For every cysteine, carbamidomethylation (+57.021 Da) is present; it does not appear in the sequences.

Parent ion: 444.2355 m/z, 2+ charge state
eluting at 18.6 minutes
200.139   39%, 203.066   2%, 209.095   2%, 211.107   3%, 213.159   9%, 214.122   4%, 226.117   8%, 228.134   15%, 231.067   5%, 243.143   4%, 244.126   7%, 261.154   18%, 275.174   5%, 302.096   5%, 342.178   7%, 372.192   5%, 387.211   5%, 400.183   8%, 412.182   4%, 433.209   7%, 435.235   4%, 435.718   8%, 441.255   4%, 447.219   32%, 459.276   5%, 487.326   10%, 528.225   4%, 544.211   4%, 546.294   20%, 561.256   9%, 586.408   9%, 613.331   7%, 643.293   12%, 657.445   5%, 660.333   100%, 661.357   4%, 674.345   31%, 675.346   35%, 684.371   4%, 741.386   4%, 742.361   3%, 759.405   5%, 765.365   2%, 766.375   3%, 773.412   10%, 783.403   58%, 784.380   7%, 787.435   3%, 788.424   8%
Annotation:
mz,ion
660.333,y6+
200.139,a2+
447.219,y4+
546.294,y5+
261.154,y2+
228.134,b2+
643.293,y6-NH3+
773.412,y7+
435.718,prec-NH3++
400.183,NVGE internal
244.126,y2-NH3+
342.178,b3+
372.192,y3-H2O+
387.211,y7++
243.143,y2-H2O+
435.235,prec-H2O++
211.107,b2-NH3+
Match: NLNVGENK
Match confidence: 98%
Chemical formula: C36H62N12O14
Mass error: +6.3 ppm
Bond coverage: 5 of 7
Measured neutral mass: 886.456 Da
Order taken from the database: G5-E6, N7-K8

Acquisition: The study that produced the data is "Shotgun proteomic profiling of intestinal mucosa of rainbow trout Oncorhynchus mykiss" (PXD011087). In terms of species, the sample is from Oncorhynchus mykiss. The peptides come from proteins digested with trypsin. Acquisition was done on TripleTOF 5600.